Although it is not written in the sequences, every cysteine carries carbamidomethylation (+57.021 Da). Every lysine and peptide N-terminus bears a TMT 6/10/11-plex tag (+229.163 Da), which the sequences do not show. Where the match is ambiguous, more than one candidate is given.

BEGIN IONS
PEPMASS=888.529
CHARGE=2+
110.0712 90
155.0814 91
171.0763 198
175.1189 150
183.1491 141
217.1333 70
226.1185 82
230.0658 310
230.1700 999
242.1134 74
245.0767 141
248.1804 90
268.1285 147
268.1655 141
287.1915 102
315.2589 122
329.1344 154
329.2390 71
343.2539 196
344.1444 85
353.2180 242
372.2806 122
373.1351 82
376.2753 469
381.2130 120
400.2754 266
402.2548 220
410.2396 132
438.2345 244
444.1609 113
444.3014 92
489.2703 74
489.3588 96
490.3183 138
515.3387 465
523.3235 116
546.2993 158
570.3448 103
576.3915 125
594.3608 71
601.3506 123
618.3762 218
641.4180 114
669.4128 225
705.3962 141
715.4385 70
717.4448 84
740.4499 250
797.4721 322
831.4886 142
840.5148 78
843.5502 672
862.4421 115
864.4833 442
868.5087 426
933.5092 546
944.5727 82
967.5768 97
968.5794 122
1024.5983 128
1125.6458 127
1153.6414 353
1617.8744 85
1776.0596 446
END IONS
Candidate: LTSSSIDPGLSIK, probability 0.99
Formula: C73[13C]8H140N16[15N]2O25
Bond coverage: 7 of 12
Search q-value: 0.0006
Source protein: Deoxynucleotidyltransferase terminal-interacting protein 2 (DNTTIP2, Q5QJE6)
Position in protein: 559-571
Species: Homo sapiens
Peak labels: 376.2753 = y1 | 489.3588 = y2 | 576.3915 = y3 | 843.5502 = y6 | 343.2539 = b1 | 444.3014 = b2 | 705.3962 = b5 | 933.5092 = b7 | 315.2589 = a1 | 1776.0596 = precursor | 268.1655 = internal PGL | 230.1700 = cleaved tag

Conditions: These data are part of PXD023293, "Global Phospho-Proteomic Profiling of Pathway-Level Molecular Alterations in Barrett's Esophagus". The origin of the sample is Homo sapiens. Experimental condition: material: esophageal biopsy; multiplexed: Barrett's esophagus, paired adjacent normal and non-Barrett's control biopsies. Proteins were proteolysed with trypsin. Source instrument: Q Exactive HF-X. These are deconvoluted peaks, so an ion of higher charge, the precursor included, can appear at its 1+ m/z.